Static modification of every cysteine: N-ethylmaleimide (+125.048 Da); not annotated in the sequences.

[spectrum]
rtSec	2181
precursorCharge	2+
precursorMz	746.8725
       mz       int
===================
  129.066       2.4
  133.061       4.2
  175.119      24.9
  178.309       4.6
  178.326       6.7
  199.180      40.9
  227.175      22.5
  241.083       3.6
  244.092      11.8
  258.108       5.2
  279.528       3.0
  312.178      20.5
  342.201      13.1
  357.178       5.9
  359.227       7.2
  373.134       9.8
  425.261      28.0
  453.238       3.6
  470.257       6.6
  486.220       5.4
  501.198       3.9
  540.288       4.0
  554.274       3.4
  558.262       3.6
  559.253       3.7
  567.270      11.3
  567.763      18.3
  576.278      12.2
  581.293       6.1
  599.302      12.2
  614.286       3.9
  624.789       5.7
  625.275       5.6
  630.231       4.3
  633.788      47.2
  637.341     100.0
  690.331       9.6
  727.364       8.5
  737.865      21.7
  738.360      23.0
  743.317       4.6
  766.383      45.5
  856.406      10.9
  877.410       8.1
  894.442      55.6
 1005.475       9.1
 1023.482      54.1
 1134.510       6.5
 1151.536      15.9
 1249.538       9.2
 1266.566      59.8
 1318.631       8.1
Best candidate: LLDQEQEPDLHR [near certain]
PTMs: none; Formula: C63H101N19O23; Mass error: -0.9 ppm; Explained intensity: 93%; Bonds covered: 11 of 11; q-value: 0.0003; Measured neutral mass: 1491.730 Da; Residues the ladder does not order: none
Assigned peaks: 637.341: y(5), 1266.566: y(10), 894.442: y(7), 1023.482: y(8), 633.788: y(10)^2, 766.383: y(6), 199.180: a(2), 425.261: y(3), 175.119: y(1), 738.360: p-NH3^2, 227.175: b(2), 737.865: p-H2O^2, 312.178: y(2), 567.763: y(9)-NH3^2, 1151.536: y(9), 342.201: b(3), 599.302: b(5), 576.278: y(9)^2, 244.092: internal DQ, 567.270: y(9)-H2O^2, 856.406: b(7), 373.134: internal DQE, 690.331: y(11)^2, 1249.538: y(10)-NH3, 1005.475: y(8)-H2O, 727.364: b(6), 877.410: y(7)-NH3, 1318.631: b(11), 470.257: b(4), 1134.510: y(9)-NH3, 581.293: b(5)-H2O, 357.178: internal LDQ, 624.789: y(10)-H2O^2, 625.275: y(10)-NH3^2, 486.220: internal LDQE, 258.108: internal QE, 540.288: y(4), 453.238: b(4)-NH3

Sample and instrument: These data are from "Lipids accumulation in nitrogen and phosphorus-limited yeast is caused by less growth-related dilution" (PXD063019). Species in the dataset: Yarrowia lipolytica and Rhodotorula toruloides. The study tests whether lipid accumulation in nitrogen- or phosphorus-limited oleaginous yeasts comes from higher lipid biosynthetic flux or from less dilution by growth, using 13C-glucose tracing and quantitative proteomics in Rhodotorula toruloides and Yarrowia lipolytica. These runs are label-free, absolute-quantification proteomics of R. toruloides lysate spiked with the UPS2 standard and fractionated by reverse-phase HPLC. Sample details: strain: IFO0880; material: cells; method: label-free data-dependent acquisition, Orbitrap Fusion Lumos. The digest was prepared with trypsin. For these spectra the fragmentation method was HCD.